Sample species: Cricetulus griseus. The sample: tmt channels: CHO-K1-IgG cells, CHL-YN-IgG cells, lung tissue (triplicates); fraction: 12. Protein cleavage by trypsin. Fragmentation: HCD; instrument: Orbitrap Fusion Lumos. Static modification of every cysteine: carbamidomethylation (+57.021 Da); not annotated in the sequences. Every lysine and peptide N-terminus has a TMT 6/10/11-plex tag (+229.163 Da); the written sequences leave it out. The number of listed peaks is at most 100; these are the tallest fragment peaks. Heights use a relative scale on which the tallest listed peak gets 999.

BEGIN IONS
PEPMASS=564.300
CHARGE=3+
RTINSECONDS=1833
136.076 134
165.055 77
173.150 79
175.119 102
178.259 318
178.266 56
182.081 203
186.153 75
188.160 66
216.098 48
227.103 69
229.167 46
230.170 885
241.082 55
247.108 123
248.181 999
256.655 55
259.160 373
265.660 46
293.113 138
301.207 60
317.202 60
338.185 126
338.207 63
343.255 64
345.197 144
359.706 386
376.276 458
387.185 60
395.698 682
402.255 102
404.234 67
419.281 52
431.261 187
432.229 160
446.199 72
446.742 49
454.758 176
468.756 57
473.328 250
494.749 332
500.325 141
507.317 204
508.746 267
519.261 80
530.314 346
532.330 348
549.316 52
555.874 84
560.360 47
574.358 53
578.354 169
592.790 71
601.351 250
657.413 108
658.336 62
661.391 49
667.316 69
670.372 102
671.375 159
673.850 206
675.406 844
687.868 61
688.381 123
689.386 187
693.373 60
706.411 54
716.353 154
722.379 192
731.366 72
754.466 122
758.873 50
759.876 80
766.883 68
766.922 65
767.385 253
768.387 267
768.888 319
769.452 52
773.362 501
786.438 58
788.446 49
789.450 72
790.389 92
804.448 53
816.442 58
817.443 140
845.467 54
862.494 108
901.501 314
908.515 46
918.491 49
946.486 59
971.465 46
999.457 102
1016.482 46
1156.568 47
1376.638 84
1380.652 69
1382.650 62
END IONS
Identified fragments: 376.276: y1; 507.317: y2; 578.354: y3; 675.406: y4; 338.207: y4(2+); 804.448: y5; 901.501: y6; 673.850: y10(2+); 345.197: b1; 432.229: b2; 519.261: b3; 338.185: b4(2+); 790.389: b5; 395.698: b5(2+); 1016.482: b7; 508.746: b7(2+); 592.790: b9(2+); 786.438: y5-H2O; 658.336: b4-NH3; 773.362: b5-NH3; 387.185: b5-NH3(2+); 999.457: b7-NH3; 317.202: a1; 404.234: a2; 446.199: SSRD internal; 230.170: intact tag
Peptide call: DSSRDPEPAMK
ID confidence: confident
Calculated monoisotopic mass: 1689.8762 Da
Bond coverage: 10 of 10
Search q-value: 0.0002
Observed mass: 1689.878 Da
Order not shown by the fragments: none
Likely also present: ATQASQEY, 2+, precursor 563.78. Ions: 182.081: y1; 402.255: b2; 530.314: b3; 601.351: b4; 688.381: b5; 816.442: b6